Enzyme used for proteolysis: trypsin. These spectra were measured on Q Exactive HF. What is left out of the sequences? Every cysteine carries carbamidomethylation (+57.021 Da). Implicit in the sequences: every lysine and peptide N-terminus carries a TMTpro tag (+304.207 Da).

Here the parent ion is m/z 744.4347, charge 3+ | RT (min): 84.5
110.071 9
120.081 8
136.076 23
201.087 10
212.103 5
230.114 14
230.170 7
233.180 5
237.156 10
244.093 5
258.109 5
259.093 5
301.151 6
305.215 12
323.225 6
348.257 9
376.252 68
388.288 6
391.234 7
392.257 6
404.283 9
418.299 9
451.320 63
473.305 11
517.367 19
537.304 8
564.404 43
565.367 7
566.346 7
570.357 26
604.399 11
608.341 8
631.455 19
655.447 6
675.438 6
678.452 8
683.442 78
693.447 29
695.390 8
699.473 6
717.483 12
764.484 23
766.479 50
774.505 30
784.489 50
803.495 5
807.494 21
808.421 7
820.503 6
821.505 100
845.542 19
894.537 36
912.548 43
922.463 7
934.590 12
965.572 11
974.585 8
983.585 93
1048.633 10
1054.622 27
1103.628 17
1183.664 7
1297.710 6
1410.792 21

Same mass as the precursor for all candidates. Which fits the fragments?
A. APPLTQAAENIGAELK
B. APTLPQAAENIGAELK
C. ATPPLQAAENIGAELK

A - APPLTQAAENIGAELK.

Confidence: 99%
Fragment annotation:
m/z 821.51: y5
m/z 983.59: b7
m/z 683.44: b4
m/z 376.25: b1
m/z 451.32: y1
m/z 784.49: b5
m/z 766.48: b5-H2O
m/z 912.55: b6
m/z 564.40: y2
m/z 894.54: b6-H2O
m/z 693.45: y3
m/z 1054.62: b8
m/z 570.36: b3
m/z 764.48: y4
m/z 1410.79: b11
m/z 230.11: internal TQ
m/z 934.59: y6
m/z 305.22: tag ion
m/z 965.57: b7-H2O
m/z 473.31: b2
m/z 1048.63: y7
m/z 201.09: internal AE
m/z 348.26: a1
m/z 537.30: internal PPLTQ
m/z 608.34: internal PPLTQA
m/z 1183.66: b9
m/z 655.45: a4
m/z 675.44: y3-H2O
m/z 301.15: internal TQA
m/z 1297.71: b10
m/z 212.10: internal TQ-H2O
m/z 244.09: internal EN
m/z 803.50: y5-H2O
m/z 258.11: internal GAE